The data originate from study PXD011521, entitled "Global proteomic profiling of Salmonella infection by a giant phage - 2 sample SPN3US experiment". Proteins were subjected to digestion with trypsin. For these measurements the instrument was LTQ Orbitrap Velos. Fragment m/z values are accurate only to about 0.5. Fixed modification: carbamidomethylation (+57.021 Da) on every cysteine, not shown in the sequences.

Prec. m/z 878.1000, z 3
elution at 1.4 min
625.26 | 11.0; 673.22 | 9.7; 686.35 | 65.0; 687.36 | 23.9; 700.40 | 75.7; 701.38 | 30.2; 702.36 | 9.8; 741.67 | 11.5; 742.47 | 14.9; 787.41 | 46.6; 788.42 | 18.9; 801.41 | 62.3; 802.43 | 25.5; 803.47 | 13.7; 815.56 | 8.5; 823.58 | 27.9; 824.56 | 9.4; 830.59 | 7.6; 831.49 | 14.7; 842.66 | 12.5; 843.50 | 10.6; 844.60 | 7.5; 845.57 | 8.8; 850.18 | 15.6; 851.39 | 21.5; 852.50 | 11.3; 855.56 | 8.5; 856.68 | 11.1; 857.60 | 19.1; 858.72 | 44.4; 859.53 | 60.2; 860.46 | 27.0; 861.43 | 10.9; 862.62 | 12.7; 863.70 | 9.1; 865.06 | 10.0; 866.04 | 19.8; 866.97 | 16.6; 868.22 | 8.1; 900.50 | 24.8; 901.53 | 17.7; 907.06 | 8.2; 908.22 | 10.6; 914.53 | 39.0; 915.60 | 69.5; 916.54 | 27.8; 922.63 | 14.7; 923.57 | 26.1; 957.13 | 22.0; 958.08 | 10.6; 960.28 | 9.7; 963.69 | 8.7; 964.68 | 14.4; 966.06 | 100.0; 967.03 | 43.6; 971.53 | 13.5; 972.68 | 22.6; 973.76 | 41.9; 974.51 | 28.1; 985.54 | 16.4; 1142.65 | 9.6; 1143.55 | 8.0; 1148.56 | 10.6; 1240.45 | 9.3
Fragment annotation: y6 at 686.35 | y7 at 787.41 | y8 at 900.50 | y9 at 971.53 | b6 at 625.26 | b16²⁺ at 831.49 | b18²⁺ at 923.57 | b19²⁺ at 973.76 | b18-H2O²⁺ at 914.53 | y6 M+1 at 687.36 | y7 M+1 at 788.42 | y8 M+1 at 901.53
Proposed peptides:
#1 DHDTGVSP[+15.9949]VFAGGIEYAITPEIATR (prob. 20%)
#2 DH[+15.9949]DTGVSPVFAGGIEYAITPEIATR (prob. 5%)
The doubt is over which residue is modified.